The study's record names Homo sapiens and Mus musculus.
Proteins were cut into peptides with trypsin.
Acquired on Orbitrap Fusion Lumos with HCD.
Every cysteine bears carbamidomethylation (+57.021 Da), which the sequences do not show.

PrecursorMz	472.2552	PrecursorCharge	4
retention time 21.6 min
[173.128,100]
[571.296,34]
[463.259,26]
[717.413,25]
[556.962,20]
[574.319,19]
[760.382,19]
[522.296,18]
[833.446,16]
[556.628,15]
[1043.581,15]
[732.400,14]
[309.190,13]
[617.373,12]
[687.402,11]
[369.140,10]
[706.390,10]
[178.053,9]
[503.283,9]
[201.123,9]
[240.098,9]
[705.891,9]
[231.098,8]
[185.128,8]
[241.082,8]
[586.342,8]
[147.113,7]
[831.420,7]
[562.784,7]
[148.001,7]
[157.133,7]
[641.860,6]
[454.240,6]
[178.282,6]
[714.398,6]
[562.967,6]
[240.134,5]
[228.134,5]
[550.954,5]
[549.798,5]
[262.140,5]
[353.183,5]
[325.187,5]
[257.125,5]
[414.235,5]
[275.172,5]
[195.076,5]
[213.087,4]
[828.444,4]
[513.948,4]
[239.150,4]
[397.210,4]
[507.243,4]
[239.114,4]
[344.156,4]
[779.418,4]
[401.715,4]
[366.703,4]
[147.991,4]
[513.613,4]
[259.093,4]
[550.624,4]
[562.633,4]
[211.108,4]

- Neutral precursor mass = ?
  1884.992 Da, found by subtracting 1.00728 from the m/z and multiplying the difference by 4.

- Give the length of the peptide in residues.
  Residue count: 16.

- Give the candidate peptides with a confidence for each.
  SIEEQQKPLTDSQRVK 0.99

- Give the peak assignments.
  y1 147.113 | y5 617.373 | y5 2+ 309.190 | y6 732.400 | y6 2+ 366.703 | y7 833.446 | y9 1043.581 | y9 2+ 522.296 | y10 2+ 586.342 | y12 2+ 714.398 | y14 3+ 562.633 | b2 201.123 | y11-NH3 2+ 641.860 | y12-NH3 2+ 705.891 | a2 173.128 | y14 3+ M+1 562.967 | y12-NH3 2+ M+1 706.390

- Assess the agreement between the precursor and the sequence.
  +0.6 ppm, based on a calculated m/z of 472.2549.

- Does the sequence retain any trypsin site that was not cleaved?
  The chain stayed uncut after R14, which makes 1.

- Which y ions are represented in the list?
  y1, y5, y6, y7, y9, y10, y12 and y14.